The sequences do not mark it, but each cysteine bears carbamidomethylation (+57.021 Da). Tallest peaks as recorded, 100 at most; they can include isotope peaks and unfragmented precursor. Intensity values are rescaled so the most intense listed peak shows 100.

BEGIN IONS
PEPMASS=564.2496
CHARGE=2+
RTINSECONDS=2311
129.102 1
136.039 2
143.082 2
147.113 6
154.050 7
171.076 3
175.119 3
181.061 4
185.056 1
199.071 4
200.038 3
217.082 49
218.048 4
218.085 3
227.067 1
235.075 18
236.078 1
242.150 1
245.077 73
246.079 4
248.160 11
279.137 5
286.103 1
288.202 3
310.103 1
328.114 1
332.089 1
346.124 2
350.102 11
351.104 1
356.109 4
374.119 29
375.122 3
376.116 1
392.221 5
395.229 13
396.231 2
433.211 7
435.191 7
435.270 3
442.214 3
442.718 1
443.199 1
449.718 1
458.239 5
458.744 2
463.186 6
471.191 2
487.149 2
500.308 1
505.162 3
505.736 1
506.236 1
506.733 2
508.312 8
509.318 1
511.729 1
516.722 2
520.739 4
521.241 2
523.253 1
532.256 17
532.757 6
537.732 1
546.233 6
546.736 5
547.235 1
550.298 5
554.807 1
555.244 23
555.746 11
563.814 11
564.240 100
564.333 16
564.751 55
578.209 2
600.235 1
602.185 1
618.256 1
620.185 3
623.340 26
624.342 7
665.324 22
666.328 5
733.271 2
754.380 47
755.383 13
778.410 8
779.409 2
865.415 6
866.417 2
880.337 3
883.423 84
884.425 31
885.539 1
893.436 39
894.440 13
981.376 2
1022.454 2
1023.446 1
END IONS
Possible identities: {"DEEMDLFTK": "99%"}
Chemical formula: C48H74N10O19S; Monoisotopic mass: 1126.4852 Da; Bonds covered: 8 of 8; Observed mass: 1126.485 Da; Order taken from the database: none
Fragment ions: 147.113 y1, 248.160 y2, 395.229 y3, 508.312 y4, 623.340 y5, 754.380 y6, 883.423 y7, 442.214 y7++, 506.733 y8++, 245.077 b2, 374.119 b3, 505.162 b4, 620.185 b5, 733.271 b6, 880.337 b7, 129.102 y1-H2O, 865.415 y7-H2O, 433.211 y7-H2O++, 227.067 b2-H2O, 356.109 b3-H2O, 487.149 b4-H2O, 217.082 a2, 346.124 a3, 555.244 precursor-H2O++, 376.116 internal EMD, 218.085 a2 isotope, 246.079 b2 isotope, 375.122 b3 isotope, 396.231 y3 isotope, 442.718 y7++ isotope, 509.318 y4 isotope, 555.746 precursor-H2O++ isotope, 624.342 y5 isotope, 755.383 y6 isotope, 866.417 y7-H2O isotope, 884.425 y7 isotope

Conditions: Fragmentation type: HCD. These are synthetic peptides, not a digest.